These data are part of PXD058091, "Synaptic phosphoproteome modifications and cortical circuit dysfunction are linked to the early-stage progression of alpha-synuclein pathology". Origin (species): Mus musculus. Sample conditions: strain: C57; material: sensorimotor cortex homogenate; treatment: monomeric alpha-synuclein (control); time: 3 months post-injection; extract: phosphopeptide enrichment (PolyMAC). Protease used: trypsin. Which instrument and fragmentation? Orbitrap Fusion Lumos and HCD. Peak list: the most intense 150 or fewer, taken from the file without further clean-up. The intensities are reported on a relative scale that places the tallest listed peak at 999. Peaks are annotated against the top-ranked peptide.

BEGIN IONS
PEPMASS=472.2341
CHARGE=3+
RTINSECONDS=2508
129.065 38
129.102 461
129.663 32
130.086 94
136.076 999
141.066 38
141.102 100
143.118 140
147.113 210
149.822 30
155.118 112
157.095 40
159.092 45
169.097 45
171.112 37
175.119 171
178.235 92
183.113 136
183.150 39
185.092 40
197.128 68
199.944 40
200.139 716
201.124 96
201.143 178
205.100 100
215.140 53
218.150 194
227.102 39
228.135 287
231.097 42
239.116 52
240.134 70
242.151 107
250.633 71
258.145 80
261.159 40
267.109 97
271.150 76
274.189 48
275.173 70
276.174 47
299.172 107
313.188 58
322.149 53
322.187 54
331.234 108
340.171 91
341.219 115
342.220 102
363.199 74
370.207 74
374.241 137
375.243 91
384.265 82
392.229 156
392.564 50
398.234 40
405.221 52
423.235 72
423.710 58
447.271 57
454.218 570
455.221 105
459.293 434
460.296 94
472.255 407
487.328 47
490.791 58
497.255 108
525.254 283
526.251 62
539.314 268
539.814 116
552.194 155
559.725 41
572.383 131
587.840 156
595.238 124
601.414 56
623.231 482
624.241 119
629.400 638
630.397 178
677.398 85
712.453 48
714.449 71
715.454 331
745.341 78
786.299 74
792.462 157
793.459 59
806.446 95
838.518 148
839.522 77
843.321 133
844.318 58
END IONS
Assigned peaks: y1 +K 147.11 | y2 +A 218.15 | y3 +L 331.23 | y5 +GA 459.29 | y6 +I 572.38 | y7 +G 629.40 | y8 +Y 792.46 | b2 +RN 271.15 | b4 +S(ph)N 552.19 | b5 +A 623.23 | b6 +Y 786.30 | b7 +G 843.32 | y1-18 129.10 | y1-17 130.09 | y2-18 200.14 | y2-17 201.12 | b3-98 340.17 | b4-98 454.22 | b5-98 525.25 | b7-98 745.34 | a5 595.24 | internal-GA 129.07 | internal-GI-28 143.12 | internal-GI 171.11 | internal-GIG 228.14 | internal-IGA 242.15 | internal-GIGA 299.17 | internal-GALA 313.19 | imm. Y 136.08 | y2-18 isotope 201.14 | b4-98 isotope 455.22 | y5 isotope 460.30 | b5 isotope 624.24 | y8 isotope 793.46 | b7 isotope 844.32
Candidate peptides: {"RNS(ph)NAYGIGALAK": "confident"}
Calculated monoisotopic mass: 1413.6766 Da; Mass error: +2.7 ppm; Matched intensity: 58%; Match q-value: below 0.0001; Neutral mass: 1413.680 Da; Order taken from the database: R1-N2, S3-N4, G9-A10